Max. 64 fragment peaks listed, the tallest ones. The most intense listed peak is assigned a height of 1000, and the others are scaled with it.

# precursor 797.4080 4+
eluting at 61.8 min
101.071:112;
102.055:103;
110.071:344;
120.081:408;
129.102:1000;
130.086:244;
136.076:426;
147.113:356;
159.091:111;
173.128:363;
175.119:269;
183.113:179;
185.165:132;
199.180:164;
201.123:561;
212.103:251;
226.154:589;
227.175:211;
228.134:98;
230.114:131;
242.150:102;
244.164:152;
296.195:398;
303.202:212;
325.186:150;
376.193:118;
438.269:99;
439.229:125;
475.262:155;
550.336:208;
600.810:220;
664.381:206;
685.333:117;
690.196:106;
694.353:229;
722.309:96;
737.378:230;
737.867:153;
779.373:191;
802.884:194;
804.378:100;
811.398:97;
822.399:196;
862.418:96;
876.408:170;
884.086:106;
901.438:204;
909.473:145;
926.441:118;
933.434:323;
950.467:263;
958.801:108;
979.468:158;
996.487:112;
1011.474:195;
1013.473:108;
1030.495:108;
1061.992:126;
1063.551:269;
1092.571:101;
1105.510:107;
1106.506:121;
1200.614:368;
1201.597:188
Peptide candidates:
1. LSIPKPNLNSTGVNM(ox)MSSVHLQQNNYGVK | 65%
2. LSIPKPNLNSTGVNMM(ox)SSVHLQQNNYGVK | 35%
Positional isomers that this scan does not fully resolve.
Precursor neutral mass: 3185.603 Da
Interpreted peaks (first sequence): 101.071 = imm(Q) | 110.071 = imm(H) | 129.102 = y1-H2O | 130.086 = y1-NH3 | 136.076 = imm(Y) | 147.113 = y1 | 173.128 = a2 | 183.113 = b2-H2O | 201.123 = b2 | 212.103 = int. PN | 226.154 = int. PK | 228.134 = int. NL | 242.150 = int. LQ | 296.195 = b3-H2O | 303.202 = y3 | 325.186 = int. PNL | 439.229 = int. PNLN | 550.336 = int. PKPNL | 600.810 = y10²⁺ | 685.333 = y12-NH3²⁺ | 694.353 = y6 | 737.378 = y13²⁺ | 802.884 = y14²⁺ | 822.399 = y7 | 876.408 = y15²⁺ | 901.438 = y16-CH4SO²⁺ | 933.434 = y16²⁺ | 950.467 = y8 | 1011.474 = y18²⁺ | 1061.992 = y19²⁺ | 1063.551 = y9 | 1105.510 = y20²⁺ | 1200.614 = y10

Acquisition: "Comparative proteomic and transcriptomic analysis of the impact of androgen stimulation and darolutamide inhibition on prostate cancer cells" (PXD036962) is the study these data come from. The sample derives from Homo sapiens. Experimental condition: strain: VCaP; material: prostate cancer cell line. Digestion was done with trypsin. Precursors were fragmented using HCD; instrument: Q Exactive Plus.